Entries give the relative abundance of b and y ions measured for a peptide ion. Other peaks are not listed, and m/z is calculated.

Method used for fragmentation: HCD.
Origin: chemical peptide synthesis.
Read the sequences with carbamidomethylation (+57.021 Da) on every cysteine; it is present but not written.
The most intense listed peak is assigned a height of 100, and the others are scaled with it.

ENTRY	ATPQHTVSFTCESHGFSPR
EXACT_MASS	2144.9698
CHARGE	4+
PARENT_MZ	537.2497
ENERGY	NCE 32
m/z,relative abundance,assignment
173.092,61.7,b2
350.680,20.3,y6++
359.204,19.7,y3
394.196,15.5,y7++
538.733,32.7,y9++
563.294,76.5,y5
583.599,43.0,y15+++
589.256,46.1,y10++
658.636,94.1,y17+++
662.791,22.9,y11++
700.353,34.2,y6
706.307,100.0,y12++
787.385,48.0,y7
806.365,47.2,y14++
874.894,42.4,y15++
1076.458,19.5,y9
END

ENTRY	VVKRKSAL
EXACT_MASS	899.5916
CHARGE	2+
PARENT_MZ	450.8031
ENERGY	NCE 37
m/z,relative abundance,assignment
132.102,22.5,y1
199.144,13.3,b2
351.735,11.2,y6++
401.269,20.5,y7++
574.367,14.9,y5
702.462,100.0,y6
801.531,46.8,y7
END

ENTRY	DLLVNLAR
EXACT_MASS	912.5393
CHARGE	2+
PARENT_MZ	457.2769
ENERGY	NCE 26
m/z,relative abundance,assignment
175.119,4.7,y1
229.118,67.4,b2
246.156,6.2,y2
342.202,29.1,b3
343.221,11.3,y6++
359.240,6.3,y3
441.271,3.6,b4
473.283,64.1,y4
555.314,2.7,b5
572.352,100.0,y5
685.436,79.8,y6
END